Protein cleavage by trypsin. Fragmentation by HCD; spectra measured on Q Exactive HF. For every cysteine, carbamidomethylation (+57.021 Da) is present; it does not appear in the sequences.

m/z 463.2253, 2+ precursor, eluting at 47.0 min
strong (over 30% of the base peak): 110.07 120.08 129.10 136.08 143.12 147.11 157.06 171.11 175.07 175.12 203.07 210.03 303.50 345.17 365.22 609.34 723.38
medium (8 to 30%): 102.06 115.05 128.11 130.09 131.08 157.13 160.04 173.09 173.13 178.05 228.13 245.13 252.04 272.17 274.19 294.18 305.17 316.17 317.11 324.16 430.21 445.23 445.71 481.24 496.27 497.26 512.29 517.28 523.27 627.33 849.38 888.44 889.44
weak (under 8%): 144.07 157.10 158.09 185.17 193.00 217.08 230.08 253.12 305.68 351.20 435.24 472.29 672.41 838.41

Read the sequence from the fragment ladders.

For precursor m/z 463.2253 and charge 2+: neutral mass 924.436 Da.

Take water plus a proton (19.018) as the start and read the y series from the C-terminus:
y1 147.11: +128.09 = K
y2 294.18: +147.07 = F
y3 365.22: +71.04 = A
y4 512.29: +147.07 = F
y5 609.34: +97.05 = P
y6 723.38: +114.04 = N
y7 838.41: +115.03 = D
From: last y ion; to: whole peptide (MH+); difference: 87.03 = S

b ladder from the N-terminus, baseline proton = 1.007:
b2 203.07: +202.06 = maybe A + M, or D + S; order not shown
b3 317.11: +114.04 = N

This spectrum was matched to SDNPFAFK, which has a computed mass of 924.434 Da.

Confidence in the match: confident
Interpreted peaks: 120.08 is immonium F, 129.10 is y1-18, 130.09 is y1-17, 147.11 is y1, 175.07 is a2, 203.07 is b2, 294.18 is y2, 305.17 is y5^2, 316.17 is PFA internal, 317.11 is b3, 365.22 is y3, 430.21 is NPFA internal, 512.29 is y4, 609.34 is y5, 723.38 is y6, 838.41 is y7